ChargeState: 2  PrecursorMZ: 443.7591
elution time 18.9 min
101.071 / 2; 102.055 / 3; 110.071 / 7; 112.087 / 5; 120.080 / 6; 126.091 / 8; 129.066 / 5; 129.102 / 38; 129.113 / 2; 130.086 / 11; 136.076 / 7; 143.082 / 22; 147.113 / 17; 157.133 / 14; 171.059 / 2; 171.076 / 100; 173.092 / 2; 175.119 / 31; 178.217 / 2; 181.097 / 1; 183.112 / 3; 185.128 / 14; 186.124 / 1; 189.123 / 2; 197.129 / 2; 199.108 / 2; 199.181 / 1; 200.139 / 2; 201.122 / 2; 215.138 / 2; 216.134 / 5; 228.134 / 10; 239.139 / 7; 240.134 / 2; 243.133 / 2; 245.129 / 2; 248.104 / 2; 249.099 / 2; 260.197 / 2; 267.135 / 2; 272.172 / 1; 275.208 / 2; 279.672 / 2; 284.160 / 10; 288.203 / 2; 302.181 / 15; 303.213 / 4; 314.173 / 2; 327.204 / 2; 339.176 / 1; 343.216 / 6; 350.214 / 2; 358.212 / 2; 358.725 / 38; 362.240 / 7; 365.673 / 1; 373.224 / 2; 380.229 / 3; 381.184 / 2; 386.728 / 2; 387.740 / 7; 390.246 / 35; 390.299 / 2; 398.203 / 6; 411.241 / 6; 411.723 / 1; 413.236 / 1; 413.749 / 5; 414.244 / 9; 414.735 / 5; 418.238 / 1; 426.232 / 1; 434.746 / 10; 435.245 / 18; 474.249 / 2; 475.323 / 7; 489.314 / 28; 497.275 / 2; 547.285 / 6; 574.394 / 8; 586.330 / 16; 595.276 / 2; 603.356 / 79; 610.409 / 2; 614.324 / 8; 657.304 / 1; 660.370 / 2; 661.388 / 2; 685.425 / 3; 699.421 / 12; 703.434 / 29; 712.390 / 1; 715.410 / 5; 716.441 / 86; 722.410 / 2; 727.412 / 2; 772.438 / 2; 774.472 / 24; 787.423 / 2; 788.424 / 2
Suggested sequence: (+42.01)-QINVSKR (confidence 0.90)
Mods: acetylation on the N-terminus | Monoisotopic mass: 885.5032 Da | Mass error: +0.5 ppm | Share of listed intensity explained: 59% | Backbone bonds with an ion: 6 of 6 | Measured neutral mass: 885.504 Da
Fragment ions:
101.071	immonium Q
112.087	immonium R-NH3
129.113	immonium R
143.082	a1
171.076	b1
175.119	y1
200.139	int(IN-CO)
216.134	int(SK)
228.134	int(IN)
267.135	b2-NH3
284.160	b2
302.181	y5++
303.213	y2
327.204	int(INV)
350.214	y6-NH3++
358.725	y6++
390.246	y3
398.203	b3
435.245	precursor-NH3++
489.314	y4
497.275	b4
586.330	y5-NH3
603.356	y5
699.421	y6-NH3
716.441	y6

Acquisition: Fragmentation was carried out by HCD, with Orbitrap Fusion ETD as the instrument. Origin: chemical peptide synthesis.